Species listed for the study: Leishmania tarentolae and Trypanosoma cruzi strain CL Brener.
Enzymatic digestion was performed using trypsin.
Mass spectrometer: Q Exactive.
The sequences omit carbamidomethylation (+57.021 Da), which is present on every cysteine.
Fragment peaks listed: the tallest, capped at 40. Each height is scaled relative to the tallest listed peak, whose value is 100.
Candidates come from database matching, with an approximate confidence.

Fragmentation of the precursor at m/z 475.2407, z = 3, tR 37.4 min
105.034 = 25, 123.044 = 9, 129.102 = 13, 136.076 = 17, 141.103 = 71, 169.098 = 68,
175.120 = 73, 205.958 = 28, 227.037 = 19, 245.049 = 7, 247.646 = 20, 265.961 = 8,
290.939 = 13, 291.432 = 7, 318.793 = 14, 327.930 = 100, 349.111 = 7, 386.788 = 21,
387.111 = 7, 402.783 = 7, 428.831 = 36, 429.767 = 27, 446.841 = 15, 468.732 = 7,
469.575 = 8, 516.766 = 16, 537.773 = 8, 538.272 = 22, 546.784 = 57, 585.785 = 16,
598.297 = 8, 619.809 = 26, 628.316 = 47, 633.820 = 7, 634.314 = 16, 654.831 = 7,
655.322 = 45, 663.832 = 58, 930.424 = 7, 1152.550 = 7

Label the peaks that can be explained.
y1 175.120, y3(2+) 247.646, y8(2+) 546.784, y9(2+) 628.316, y10(2+) 663.832, b2 169.098, y8-18(2+) 537.773, y8-17(2+) 538.272, y10-18(2+) 654.831, b6-17 655.322, a2 141.103, imm. Y 136.076

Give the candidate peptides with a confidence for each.
  PAYPSREEYRR (99%)

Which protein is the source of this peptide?
DNA/RNA-binding protein Alba-like domain-containing protein (Tc00.1047053510877.30, Q4DPV7, Trypanosoma cruzi), residues 2 to 12.